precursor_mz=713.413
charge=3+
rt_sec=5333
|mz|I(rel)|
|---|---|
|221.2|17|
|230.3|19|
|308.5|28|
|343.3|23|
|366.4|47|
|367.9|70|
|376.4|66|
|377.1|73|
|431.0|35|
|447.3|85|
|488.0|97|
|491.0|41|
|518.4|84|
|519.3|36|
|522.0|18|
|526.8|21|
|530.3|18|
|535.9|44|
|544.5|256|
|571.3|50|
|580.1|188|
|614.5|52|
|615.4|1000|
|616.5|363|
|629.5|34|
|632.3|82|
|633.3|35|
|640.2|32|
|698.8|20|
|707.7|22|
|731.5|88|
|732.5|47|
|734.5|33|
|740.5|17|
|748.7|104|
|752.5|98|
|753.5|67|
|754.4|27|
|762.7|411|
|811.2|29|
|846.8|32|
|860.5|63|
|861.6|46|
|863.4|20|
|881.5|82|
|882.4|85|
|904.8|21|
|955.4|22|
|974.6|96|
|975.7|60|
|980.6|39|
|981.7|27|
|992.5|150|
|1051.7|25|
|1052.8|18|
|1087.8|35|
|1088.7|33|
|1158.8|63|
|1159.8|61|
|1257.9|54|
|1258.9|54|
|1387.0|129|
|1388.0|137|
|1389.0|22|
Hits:
1. [+229.1629]-TSTIVENLAVEHPAAK[+229.1629]: confident, 99%
Modified residues: a TMT 6/10/11-plex tag on the N-terminus and a TMT 6/10/11-plex tag on K16
Formula: C89[13C]8H162N22[15N]2O29
Theoretical neutral mass: 2137.2149 Da
Intensity explained: 75%
Bonds covered: 13 of 15
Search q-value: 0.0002
Species: Paratrimastix pyriformis
Order not fixed by the main ion series: S2-I4
Fragment assignments: 376.4 is y1, 447.3 is y2, 518.4 is y3, 615.4 is y4, 752.5 is y5, 881.5 is y6, 980.6 is y7, 1051.7 is y8, 640.2 is y10^2, 904.8 is y15^2, 632.3 is b4, 731.5 is b5, 860.5 is b6, 974.6 is b7, 488.0 is b7^2, 1087.8 is b8, 544.5 is b8^2, 1158.8 is b9, 580.1 is b9^2, 1257.9 is b10, 629.5 is b10^2, 1387.0 is b11, 762.7 is b12^2, 811.2 is b13^2, 882.4 is b15^2, 734.5 is y5-H2O, 616.5 is y4 isotope, 633.3 is b4 isotope, 732.5 is b5 isotope, 975.7 is b7 isotope, 981.7 is y7 isotope, 1052.8 is y8 isotope, 1388.0 is b11 isotope

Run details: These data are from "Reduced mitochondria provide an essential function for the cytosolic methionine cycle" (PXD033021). Taxonomy: Paratrimastix pyriformis. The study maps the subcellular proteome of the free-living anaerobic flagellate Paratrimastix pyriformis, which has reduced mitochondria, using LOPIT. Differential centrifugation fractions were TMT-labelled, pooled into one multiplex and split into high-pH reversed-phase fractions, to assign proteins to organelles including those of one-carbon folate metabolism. Experimental condition: material: cells; tmt channels: differential centrifugation subcellular fractions (LOPIT). Enzyme: trypsin. The measurements used Orbitrap Fusion as the mass spectrometer and CID for fragmentation. MS2 resolution: low (0.5 m/z tolerance).